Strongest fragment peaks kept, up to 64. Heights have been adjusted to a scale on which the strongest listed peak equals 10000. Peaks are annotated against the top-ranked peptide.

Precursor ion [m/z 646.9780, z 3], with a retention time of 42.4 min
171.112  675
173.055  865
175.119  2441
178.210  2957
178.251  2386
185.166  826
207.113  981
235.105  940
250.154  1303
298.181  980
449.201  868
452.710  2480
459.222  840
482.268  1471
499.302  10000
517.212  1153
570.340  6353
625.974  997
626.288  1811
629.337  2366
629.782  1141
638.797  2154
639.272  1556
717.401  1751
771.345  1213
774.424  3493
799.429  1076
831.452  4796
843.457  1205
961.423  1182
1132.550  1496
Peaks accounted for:
ion	m/z
y1	175.119
y4	499.302
y4 2+	250.154
y5	570.340
y6	717.401
y7	774.424
y8	831.452
y11	1132.550
b4	449.201
y4-NH3	482.268
b10-H2O	961.423
GL internal	171.112
GD internal	173.055
Best match: YGLDATSVGDEGGFAPNIR
Certainty: 90%
PTMs: none
Formula: C84H127N23O30
Monoisotopic mass: 1937.9119 Da
Precursor error: +0.1 ppm
Intensity explained: 58%
Backbone bonds with an ion: 8 of 18
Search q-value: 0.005
Source protein: Uncharacterized protein (I4F81_006518, A0ACC3C1X4)
Position in protein: 215-233
Neutral mass: 1937.912 Da
Order not fixed by the main ion series: Y1-D4, A5-V8, G9-E11, P16-I18

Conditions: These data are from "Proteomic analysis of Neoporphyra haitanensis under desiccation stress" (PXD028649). Organism(s): Pyropia haitanensis. Freeze-dried thalli lysed in SDT buffer, acetone-precipitated, trypsin-digested, desalted; peptides fractionated and analysed by nano-LC (Easy-nLC 1200, PepMap C18) MS/MS on an Orbitrap Fusion Lumos; label-free quantification. Sample details: material: thalli; treatment: desiccation to 5% relative water content. Protease for the digest: trypsin. Acquisition: HCD on Orbitrap Fusion Lumos.